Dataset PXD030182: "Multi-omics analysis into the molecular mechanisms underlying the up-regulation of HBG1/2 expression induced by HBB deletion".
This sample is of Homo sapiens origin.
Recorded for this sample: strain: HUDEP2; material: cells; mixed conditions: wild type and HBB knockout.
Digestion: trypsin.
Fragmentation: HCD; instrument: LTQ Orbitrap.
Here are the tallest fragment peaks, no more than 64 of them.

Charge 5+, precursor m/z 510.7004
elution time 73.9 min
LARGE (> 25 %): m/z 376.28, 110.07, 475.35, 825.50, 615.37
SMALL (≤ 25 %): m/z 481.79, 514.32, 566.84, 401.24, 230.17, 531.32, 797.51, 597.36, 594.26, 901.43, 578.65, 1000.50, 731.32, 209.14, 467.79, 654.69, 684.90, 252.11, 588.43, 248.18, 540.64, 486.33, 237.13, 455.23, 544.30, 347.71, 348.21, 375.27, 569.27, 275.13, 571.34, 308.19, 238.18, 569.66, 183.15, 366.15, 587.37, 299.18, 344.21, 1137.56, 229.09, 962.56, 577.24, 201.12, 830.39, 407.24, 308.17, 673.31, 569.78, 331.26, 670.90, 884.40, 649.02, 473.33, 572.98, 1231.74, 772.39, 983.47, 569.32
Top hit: (+229.16)-NGLTPLHVAVHHNNLDIVK(+229.16), probability 99%
Precursor mass error: +0.5 ppm
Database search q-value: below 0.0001
Protein's organism: Homo sapiens
Annotated peaks:
110.07: imm H
209.14: internal HV-CO
229.09: internal NN
230.17: intact tag
237.13: internal HV
238.18: y2^2
252.11: internal HN
275.13: internal HH
308.17: internal HVA
344.21: b1
348.21: internal PLH
366.15: internal HNN
376.28: y1
401.24: b2
407.24: internal HVAV
475.35: y2
481.79: b7^2
486.33: a3
514.32: b3
531.32: b8^2
540.64: b13^3
566.84: b9^2
578.65: b14^3
587.37: a4
588.43: y3
597.36: b4-H2O
615.37: b4
654.69: b16^3
684.90: b11^2
797.51: a6
825.50: b6
962.56: b7
1231.74: b10